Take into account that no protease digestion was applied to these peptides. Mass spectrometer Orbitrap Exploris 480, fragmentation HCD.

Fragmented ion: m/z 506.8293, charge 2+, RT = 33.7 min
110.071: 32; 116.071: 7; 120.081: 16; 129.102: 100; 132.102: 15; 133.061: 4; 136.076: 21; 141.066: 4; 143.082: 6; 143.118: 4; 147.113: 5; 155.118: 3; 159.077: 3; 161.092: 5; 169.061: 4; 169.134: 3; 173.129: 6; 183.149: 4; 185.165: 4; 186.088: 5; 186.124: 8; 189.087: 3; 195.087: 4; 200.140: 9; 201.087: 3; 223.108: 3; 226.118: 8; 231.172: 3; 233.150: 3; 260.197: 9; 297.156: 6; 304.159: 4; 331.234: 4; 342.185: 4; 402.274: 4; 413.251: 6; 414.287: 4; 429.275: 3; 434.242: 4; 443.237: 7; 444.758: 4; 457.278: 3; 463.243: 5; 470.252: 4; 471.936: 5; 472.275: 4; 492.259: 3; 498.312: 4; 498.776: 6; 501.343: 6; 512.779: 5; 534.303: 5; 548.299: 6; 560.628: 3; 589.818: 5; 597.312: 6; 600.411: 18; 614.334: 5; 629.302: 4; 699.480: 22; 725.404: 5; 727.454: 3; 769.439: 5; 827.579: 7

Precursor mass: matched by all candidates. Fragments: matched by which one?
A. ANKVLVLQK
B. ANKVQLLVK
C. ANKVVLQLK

C, that is, ANKVVLQLK.

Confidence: almost certain
Fragment ions:
| m/z | ion |
|---|---|
| 129.10 | y1-H2O |
| 699.48 | y6 |
| 600.41 | y5 |
| 260.20 | y2 |
| 827.58 | y7 |
| 413.25 | b4 |
| 297.16 | b3-NH3 |
| 501.34 | y4 |
| 147.11 | y1 |
| 186.09 | b2 |
| 498.31 | precursor-NH3^2+ |
| 169.06 | b2-NH3 |
| 414.29 | y7^2+ |
Apparently also in the isolation window: ANRTPGKEAVAM[Oxidation]ESYAKAL, 4+, precursor 506.51. Ions: y1 132.10, y3 331.23, y4 402.27, b4 443.24, b6 597.31, b7 725.40